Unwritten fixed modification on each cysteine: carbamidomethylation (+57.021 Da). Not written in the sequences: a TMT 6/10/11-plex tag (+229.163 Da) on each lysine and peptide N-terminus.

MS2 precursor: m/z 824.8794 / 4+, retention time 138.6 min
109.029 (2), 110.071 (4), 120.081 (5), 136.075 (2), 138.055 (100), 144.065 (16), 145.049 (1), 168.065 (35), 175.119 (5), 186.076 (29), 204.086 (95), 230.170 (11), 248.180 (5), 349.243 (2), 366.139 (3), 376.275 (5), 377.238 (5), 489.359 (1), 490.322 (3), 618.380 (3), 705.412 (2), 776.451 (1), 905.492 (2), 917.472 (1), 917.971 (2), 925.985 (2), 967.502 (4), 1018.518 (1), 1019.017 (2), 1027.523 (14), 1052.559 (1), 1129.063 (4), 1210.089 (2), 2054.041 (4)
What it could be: {"FLQSAEFFNYTVR, glycosylated (about 1445 Da of glycan, composition uncertain), taking the precursor as the M+1 isotope peak": "high, 90%"}
Measured neutral mass: 3295.488 Da
Ion assignments:
m/z 175.12: y(1)
m/z 377.24: b(1)
m/z 490.32: b(2)
m/z 618.38: b(3)
m/z 705.41: b(4)
m/z 776.45: b(5)
m/z 905.49: b(6)
m/z 1052.56: b(7)
m/z 349.24: a(1)
m/z 138.06: HexNAc fragment oxonium
m/z 144.07: HexNAc fragment oxonium
m/z 168.07: HexNAc-2H2O oxonium
m/z 186.08: HexNAc-H2O oxonium
m/z 204.09: HexNAc oxonium
m/z 366.14: HexHexNAc oxonium
m/z 925.99: Y0 2+
m/z 1027.52: Y1 2+
m/z 1129.06: Y2 2+
m/z 1210.09: Y3 2+
m/z 2054.04: Y1
m/z 120.08: imm(F)
m/z 136.08: imm(Y)
m/z 230.17: intact tag

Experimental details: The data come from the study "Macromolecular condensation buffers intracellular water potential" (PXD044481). Species: Mus musculus. The protein sample was treated with trypsin for digestion. These are HCD spectra acquired on Q Exactive.